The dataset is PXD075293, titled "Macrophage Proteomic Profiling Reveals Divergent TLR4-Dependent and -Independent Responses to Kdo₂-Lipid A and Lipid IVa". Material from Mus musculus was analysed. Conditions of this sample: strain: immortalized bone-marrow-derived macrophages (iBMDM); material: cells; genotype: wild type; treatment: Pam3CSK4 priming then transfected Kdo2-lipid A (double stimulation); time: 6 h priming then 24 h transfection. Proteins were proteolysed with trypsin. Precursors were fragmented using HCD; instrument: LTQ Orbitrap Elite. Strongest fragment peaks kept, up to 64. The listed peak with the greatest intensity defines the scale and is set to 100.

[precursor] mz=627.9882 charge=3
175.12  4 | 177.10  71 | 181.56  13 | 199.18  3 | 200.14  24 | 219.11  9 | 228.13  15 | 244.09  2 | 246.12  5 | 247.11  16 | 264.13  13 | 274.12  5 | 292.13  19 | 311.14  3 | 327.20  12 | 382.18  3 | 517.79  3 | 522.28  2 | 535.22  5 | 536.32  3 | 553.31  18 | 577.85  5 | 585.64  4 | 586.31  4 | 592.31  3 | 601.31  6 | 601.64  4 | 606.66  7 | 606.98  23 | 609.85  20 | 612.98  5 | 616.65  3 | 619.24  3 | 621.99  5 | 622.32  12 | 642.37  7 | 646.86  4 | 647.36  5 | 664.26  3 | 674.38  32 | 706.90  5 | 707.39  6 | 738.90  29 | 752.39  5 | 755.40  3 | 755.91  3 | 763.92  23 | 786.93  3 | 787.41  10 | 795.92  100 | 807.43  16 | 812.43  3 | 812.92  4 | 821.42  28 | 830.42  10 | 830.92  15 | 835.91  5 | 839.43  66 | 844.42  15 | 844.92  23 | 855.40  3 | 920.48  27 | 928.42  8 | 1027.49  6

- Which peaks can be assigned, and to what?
  175.12 is y1, 517.79 is y9^2, 553.31 is y10^2, 609.85 is y11^2, 674.38 is y12^2, 738.90 is y13^2, 795.92 is y14^2, 839.43 is y15^2, 292.13 is b2, 535.22 is b4, 664.26 is b5, 577.85 is y11-CH4SO^2, 642.37 is y12-CH4SO^2, 706.90 is y13-CH4SO^2, 763.92 is y14-CH4SO^2, 787.41 is y14-NH3^2, 807.43 is y15-CH4SO^2, 830.42 is y15-H2O^2, 830.92 is y15-NH3^2, 274.12 is b2-H2O, 177.10 is a1, 264.13 is a2, 606.66 is p-CH4SO^3, 621.99 is p-H2O^3, 622.32 is p-NH3^3, 244.09 is internal NE

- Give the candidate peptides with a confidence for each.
  (cam)-FSNEEIAM(ox)ATVTALRR - strong, 85%

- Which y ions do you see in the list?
  y1, y9, y10, y11, y12, y13, y14 and y15.

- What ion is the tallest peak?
  The signal at m/z 795.92 is annotated y14^2: the last 14 residues (NEEIAMATVTALRR), charge 2+.

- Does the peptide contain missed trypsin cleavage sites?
  1, on the C-terminal side of R15.